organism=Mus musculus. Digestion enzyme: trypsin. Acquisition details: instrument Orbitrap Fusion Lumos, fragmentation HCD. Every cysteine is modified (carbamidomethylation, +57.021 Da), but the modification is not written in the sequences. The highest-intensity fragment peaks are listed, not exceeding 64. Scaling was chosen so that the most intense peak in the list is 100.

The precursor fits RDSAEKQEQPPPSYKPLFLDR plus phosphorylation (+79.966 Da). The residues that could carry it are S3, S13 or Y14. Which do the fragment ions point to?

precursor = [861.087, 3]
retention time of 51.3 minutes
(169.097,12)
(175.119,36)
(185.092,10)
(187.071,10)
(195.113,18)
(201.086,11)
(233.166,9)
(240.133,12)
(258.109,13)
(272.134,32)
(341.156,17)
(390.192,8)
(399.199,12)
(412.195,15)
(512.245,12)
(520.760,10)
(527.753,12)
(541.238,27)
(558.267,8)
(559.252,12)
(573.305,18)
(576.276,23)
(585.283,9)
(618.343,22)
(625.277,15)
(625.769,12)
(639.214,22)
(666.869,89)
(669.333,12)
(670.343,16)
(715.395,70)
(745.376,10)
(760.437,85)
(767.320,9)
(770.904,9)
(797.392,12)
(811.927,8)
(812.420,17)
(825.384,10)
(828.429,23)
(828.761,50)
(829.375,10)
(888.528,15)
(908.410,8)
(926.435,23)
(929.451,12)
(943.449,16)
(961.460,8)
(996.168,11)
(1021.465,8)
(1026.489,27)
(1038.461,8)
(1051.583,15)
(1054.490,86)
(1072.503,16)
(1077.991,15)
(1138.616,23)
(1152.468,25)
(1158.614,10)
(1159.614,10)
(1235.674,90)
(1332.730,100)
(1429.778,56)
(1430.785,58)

Agreement with y11++ at 666.869, y10 at 1235.674 and y11 at 1332.730 is found for S3 but not for S13. The site that agrees with y11++ at 666.869, y10 at 1235.674 and y11 at 1332.730 is S3 and not Y14. The residue carrying it is S3: RDS[Phospho]AEKQEQPPPSYKPLFLDR.

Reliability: near certain, 99%
Peak identities: 175.119 [y1] | 185.092 [PS internal] | 195.113 [PP internal] | 201.086 [AE internal] | 258.109 [QE internal] | 272.134 [b2] | 341.156 [b3-H3PO4] | 399.199 [b7-H3PO4++] | 412.195 [b4-H3PO4] | 527.753 [b9-H3PO4++] | 541.238 [b5-H3PO4] | 573.305 [PPSYK internal] | 576.276 [b10-H3PO4++] | 618.343 [y10++] | 639.214 [b5] | 666.869 [y11++] | 669.333 [b6-H3PO4] | 715.395 [y12++] | 760.437 [y6] | 770.904 [y13-NH3++] | 797.392 [b7-H3PO4] | 828.429 [precursor-H3PO4+++] | 828.761 [precursor-H3PO4+++ isotope] | 888.528 [y7] | 926.435 [b8-H3PO4] | 1051.583 [y8] | 1054.490 [b9-H3PO4] | 1138.616 [y9] | 1152.468 [b9] | 1235.674 [y10] | 1332.730 [y11] | 1429.778 [y12] | 1430.785 [y12 isotope]